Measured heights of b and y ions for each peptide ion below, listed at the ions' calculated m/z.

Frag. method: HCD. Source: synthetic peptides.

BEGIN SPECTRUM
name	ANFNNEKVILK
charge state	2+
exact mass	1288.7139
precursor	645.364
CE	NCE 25
147.113:47.0 (y1+)
186.087:44.0 (b2+)
260.197:52.0 (y2+)
333.156:13.0 (b3+)
373.281:27.0 (y3+)
447.199:6.0 (b4+)
459.227:1.0 (b8++)
472.349:15.0 (y4+)
479.290:10.0 (y8++)
515.769:3.0 (b9++)
552.824:100.0 (y9++)
572.311:2.0 (b10++)
600.444:13.0 (y5+)
609.846:37.0 (y10++)
690.284:9.0 (b6+)
729.487:12.0 (y6+)
818.379:3.0 (b7+)
843.530:23.0 (y7+)
917.448:32.0 (b8+)
957.573:40.0 (y8+)
1030.532:48.0 (b9+)
1104.641:29.0 (y9+)
1143.616:30.0 (b10+)
END SPECTRUM

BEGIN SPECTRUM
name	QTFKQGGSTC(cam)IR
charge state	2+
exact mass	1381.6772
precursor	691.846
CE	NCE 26
175.119:11.1 (y1+)
230.114:5.6 (b2+)
377.182:16.7 (b3+)
503.759:16.7 (y9++)
577.293:55.6 (y10++)
627.817:27.8 (y11++)
633.336:5.6 (b5+)
636.313:5.6 (y5+)
693.335:22.2 (y6+)
750.356:94.4 (y7+)
878.415:100.0 (y8+)
1006.510:33.3 (y9+)
1153.578:27.8 (y10+)
END SPECTRUM

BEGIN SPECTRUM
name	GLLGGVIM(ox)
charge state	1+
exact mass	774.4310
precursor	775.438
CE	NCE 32
166.053:38.0 (y1+)
171.113:5.0 (b2+)
279.137:100.0 (y2+)
284.197:7.0 (b3+)
341.218:6.0 (b4+)
378.206:7.0 (y3+)
398.240:22.0 (b5+)
435.227:6.0 (y4+)
492.249:11.0 (y5+)
497.308:52.0 (b6+)
605.333:10.0 (y6+)
610.392:9.0 (b7+)
END SPECTRUM

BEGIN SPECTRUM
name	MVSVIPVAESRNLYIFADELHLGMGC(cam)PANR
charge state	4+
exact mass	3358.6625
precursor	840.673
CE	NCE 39
175.119:17.0 (y1+)
231.116:42.0 (b2+)
289.162:2.0 (y2+)
318.148:26.0 (b3+)
360.199:2.0 (y3+)
417.217:5.0 (b4+)
457.252:19.0 (y4+)
530.301:1.0 (b5+)
556.758:13.0 (y10++)
613.300:2.0 (y11++)
617.282:7.0 (y5+)
674.304:21.0 (y6+)
677.821:1.0 (y12++)
805.344:11.0 (y7+)
862.366:100.0 (y8+)
944.130:3.0 (y25+++)
975.450:57.0 (y9+)
1003.524:1.0 (b18++)
1013.534:3.0 (b10+)
1112.509:23.0 (y10+)
1217.591:1.0 (y21++)
1225.593:6.0 (y11+)
1354.635:4.0 (y12+)
1367.165:2.0 (y24++)
1415.692:9.0 (y25++)
1469.662:3.0 (y13+)
1540.699:3.0 (y14+)
1687.768:2.0 (y15+)
END SPECTRUM

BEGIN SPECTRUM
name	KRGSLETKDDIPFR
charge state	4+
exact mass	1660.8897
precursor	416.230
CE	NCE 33
175.119:34.0 (y1+)
210.124:37.0 (y3++)
215.132:1.0 (b4++)
271.674:3.0 (b5++)
285.203:1.0 (b2+)
322.187:30.0 (y2+)
336.195:3.0 (b6++)
339.189:2.0 (b9+++)
377.532:13.0 (b10+++)
386.719:3.0 (b7++)
419.240:100.0 (y3+)
429.257:2.0 (b4+)
450.767:5.0 (b8++)
508.280:7.0 (b9++)
532.324:5.0 (y4+)
542.341:2.0 (b5+)
565.794:20.0 (b10++)
622.336:1.0 (b11++)
647.351:2.0 (y5+)
671.383:4.0 (b6+)
762.378:2.0 (y6+)
772.431:3.0 (b7+)
END SPECTRUM

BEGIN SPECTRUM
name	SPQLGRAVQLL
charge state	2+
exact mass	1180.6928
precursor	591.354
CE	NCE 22
132.102:5.0 (y1+)
185.092:4.0 (b2+)
245.186:24.0 (y2+)
313.151:3.0 (b3+)
373.245:14.0 (y3+)
405.235:3.0 (b8++)
426.235:13.0 (b4+)
469.264:56.0 (b9++)
499.311:11.0 (y9++)
525.806:100.0 (b10++)
547.838:12.0 (y10++)
639.357:4.0 (b6+)
699.451:2.0 (y6+)
710.394:4.0 (b7+)
756.473:23.0 (y7+)
809.463:24.0 (b8+)
869.557:13.0 (y8+)
937.521:36.0 (b9+)
997.615:6.0 (y9+)
1050.605:5.0 (b10+)
END SPECTRUM

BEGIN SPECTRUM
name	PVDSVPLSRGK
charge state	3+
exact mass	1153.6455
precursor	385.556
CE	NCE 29
147.113:5.0 (y1+)
197.128:17.0 (b2+)
312.155:27.0 (b3+)
329.206:71.0 (y6++)
399.187:41.0 (b4+)
447.267:55.0 (y4+)
479.769:3.0 (y9++)
498.256:13.0 (b5+)
529.304:17.0 (y10++)
560.352:48.0 (y5+)
657.404:100.0 (y6+)
756.473:1.0 (y7+)
843.505:2.0 (y8+)
958.532:1.0 (y9+)
END SPECTRUM

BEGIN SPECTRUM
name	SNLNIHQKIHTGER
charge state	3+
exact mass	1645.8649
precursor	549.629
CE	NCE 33
175.119:16.0 (y1+)
202.082:96.0 (b2+)
300.148:23.0 (y5++)
315.166:16.0 (b3+)
356.690:5.0 (y6++)
361.183:14.0 (y3+)
420.738:6.0 (y7++)
429.209:11.0 (b4+)
462.231:45.0 (y4+)
468.257:2.0 (b8++)
484.767:11.0 (y8++)
524.799:2.0 (b9++)
542.293:5.0 (b5+)
553.297:100.0 (y9++)
593.328:7.0 (b10++)
599.290:66.0 (y5+)
609.839:34.0 (y10++)
666.860:69.0 (y11++)
679.352:5.0 (b6+)
712.374:27.0 (y6+)
723.402:59.0 (y12++)
736.884:2.0 (b13++)
780.424:7.0 (y13++)
807.411:3.0 (b7+)
840.469:25.0 (y7+)
935.506:3.0 (b8+)
968.527:22.0 (y8+)
1048.590:2.0 (b9+)
1105.586:7.0 (y9+)
END SPECTRUM

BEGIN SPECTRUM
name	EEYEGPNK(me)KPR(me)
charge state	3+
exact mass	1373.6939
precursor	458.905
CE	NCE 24
259.092:7.0 (b2+)
286.187:4.0 (y2+)
384.248:8.0 (y6++)
412.759:96.0 (y7++)
414.282:1.0 (y3+)
477.280:55.0 (y8++)
558.812:100.0 (y9++)
623.333:8.0 (y10++)
END SPECTRUM